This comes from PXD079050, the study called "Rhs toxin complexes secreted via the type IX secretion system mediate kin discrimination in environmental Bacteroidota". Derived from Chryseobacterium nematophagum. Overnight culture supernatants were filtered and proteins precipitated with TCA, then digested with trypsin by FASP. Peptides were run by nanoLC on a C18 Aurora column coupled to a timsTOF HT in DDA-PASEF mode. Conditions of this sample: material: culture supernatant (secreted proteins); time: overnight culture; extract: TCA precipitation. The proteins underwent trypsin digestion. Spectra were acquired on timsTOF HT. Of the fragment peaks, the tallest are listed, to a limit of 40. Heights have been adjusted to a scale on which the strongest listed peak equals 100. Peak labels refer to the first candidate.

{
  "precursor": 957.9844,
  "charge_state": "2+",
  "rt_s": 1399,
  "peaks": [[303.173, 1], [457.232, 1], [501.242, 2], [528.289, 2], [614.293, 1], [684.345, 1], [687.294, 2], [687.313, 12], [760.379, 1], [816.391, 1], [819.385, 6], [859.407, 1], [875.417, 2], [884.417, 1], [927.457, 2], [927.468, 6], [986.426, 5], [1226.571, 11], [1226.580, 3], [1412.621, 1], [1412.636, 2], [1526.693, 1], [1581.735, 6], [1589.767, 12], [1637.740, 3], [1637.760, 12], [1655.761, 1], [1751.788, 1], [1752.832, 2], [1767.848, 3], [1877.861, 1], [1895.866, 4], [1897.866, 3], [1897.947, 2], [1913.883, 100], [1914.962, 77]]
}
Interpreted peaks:
* 1914.962 = prec
* 1637.760 = b14-18
* 819.385 = b14-18^2
* 875.417 = y7
* 1655.761 = b14
* 760.379 = y6
* 684.345 = b6
Candidate: AEKFHADIKDQEDQIK 0.90
Mods: none; Precursor mass error: +3.1 ppm; Bonds covered: 4 of 15; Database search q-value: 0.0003; From protein: Zinc ribbon domain protein (D1631_13110, A0A3M7TI79); Organism: Chryseobacterium nematophagum; Measured neutral mass: 1913.954 Da; Residues the ladder does not order: A1-A6, D7-K9, Q11-Q14, I15-K16